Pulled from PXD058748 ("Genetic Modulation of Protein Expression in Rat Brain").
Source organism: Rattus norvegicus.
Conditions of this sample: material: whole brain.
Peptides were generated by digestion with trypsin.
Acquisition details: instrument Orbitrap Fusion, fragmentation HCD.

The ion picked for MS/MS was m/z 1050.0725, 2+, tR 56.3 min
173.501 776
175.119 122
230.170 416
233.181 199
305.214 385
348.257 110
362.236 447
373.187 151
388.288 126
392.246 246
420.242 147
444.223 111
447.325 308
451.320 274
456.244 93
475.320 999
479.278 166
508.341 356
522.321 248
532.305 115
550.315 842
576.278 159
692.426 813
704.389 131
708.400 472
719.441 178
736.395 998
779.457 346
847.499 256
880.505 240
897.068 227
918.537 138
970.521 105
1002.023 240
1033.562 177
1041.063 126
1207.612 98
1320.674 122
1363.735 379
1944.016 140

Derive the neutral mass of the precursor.
2098.130 Da, the result of (m/z minus 1.00728) times 2.

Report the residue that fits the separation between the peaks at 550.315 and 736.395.
A residue mass of 186.079, that of tryptophan (W), matches the observed gap of 186.080.

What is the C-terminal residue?
Lysine, symbol K.

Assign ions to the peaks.
intact tag at 305.214 | b1 at 392.246 | y1 at 451.320 | b2 at 479.278 | y2 at 508.341 | a3 at 522.321 | b3-H2O at 532.305 | b3 at 550.315 | y4 at 692.426 | a4 at 708.400 | b4 at 736.395 | y5 at 779.457 | y6 at 880.505 | precursor-H2O²⁺ at 1041.063 | b10 at 1320.674 | y11 at 1363.735

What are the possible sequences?
(tmtpro)-SSAWPSEGLTSPSGK(tmtpro), 0.90

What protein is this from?
RCG45278, isoform CRA_a (Jcad, A6K9F8), residues 1271 to 1285.

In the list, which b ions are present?
b1, b2, b3, b4 and b10.

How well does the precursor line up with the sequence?
m/z calculated: 1050.0669. Resulting error: +5.4 ppm.